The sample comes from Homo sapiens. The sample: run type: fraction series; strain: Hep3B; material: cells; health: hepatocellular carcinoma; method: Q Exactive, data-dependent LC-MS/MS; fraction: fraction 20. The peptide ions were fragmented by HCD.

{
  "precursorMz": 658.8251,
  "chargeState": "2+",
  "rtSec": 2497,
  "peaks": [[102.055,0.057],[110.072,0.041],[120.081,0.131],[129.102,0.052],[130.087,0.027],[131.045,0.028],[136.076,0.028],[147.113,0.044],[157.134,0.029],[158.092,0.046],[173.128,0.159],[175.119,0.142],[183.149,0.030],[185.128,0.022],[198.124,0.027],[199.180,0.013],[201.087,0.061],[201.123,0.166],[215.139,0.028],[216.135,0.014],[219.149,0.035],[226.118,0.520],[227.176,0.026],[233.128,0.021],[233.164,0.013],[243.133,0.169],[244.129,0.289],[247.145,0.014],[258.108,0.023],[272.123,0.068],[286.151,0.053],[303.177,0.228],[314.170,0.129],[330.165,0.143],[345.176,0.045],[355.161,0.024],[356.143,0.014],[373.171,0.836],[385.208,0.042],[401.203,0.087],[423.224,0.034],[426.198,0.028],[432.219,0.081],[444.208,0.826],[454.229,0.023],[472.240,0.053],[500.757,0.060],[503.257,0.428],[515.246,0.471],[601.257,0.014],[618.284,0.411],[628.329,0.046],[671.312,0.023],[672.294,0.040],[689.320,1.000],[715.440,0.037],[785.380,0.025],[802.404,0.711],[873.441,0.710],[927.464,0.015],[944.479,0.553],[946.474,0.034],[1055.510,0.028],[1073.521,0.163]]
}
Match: [+43.0058]-SLEAAIADAEQR (prob. 99%)
Mods: carbamylation on the N-terminus | Calculated mass: 1315.6368 Da | Error: -0.9 ppm | Share of listed intensity explained: 86% | Cleavages seen: 11 of 11 | Source protein: Keratin, type II cytoskeletal 8 (KRT8, P05787) | Neutral mass: 1315.636 Da
Assigned peaks:
175.119  y1
303.177  y2
432.219  y3
503.257  y4
618.284  y5
689.320  y6
802.404  y7
873.441  y8
944.479  y9
1073.521  y10
131.045  b1
244.129  b2
373.171  b3
444.208  b4
515.246  b5
628.329  b6
158.092  y1-NH3
286.151  y2-NH3
601.257  y5-NH3
671.312  y6-H2O
672.294  y6-NH3
785.380  y7-NH3
1055.510  y10-H2O
226.118  b2-H2O
355.161  b3-H2O
426.198  b4-H2O
216.135  a2
345.176  a3
157.134  internal-AI-CO
185.128  internal-AI
201.087  internal-EA
215.139  internal-LE-CO
243.133  internal-LE
258.108  internal-EQ
272.123  internal-EAA
314.170  internal-LEA
385.208  internal-LEAA
102.055  E immonium